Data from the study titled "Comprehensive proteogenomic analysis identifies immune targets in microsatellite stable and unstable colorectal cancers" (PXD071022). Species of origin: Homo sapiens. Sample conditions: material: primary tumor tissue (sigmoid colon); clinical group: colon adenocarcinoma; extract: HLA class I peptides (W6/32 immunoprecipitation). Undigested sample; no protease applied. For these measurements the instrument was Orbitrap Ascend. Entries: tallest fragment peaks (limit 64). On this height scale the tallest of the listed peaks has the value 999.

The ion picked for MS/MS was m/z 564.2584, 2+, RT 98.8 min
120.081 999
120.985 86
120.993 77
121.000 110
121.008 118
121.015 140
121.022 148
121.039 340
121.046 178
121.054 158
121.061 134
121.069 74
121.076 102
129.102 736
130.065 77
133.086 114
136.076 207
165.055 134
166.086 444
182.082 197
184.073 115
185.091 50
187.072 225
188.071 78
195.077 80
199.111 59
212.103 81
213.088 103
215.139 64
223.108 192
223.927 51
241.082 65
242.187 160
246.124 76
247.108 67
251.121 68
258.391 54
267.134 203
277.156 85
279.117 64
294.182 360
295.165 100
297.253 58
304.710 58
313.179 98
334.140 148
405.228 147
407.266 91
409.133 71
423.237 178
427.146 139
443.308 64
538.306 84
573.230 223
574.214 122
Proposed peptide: (pyro)-QEGEFM(ox)LKF
Confidence: 99%
Runners-up: -
Calculated mass: 1126.5005 Da | Intensity explained: 31% | Cleavages seen: 6 of 8 | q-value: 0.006 | From protein: Tripartite motif-containing protein 2 (TRIM2, Q9C040) | Location: 651-659 | Species: Homo sapiens | Neutral mass: 1126.502 Da | Order not fixed by the main ion series: Q1-E2, G3-E4
Fragment assignments: {"imm F": 120.081, "y1": 166.086, "a2": 213.088, "b2": 241.082, "y2-NH3": 277.156, "y2": 294.182, "internal GEF": 334.140, "y3": 407.266, "b4-H2O": 409.133, "b4": 427.146, "b5": 574.214}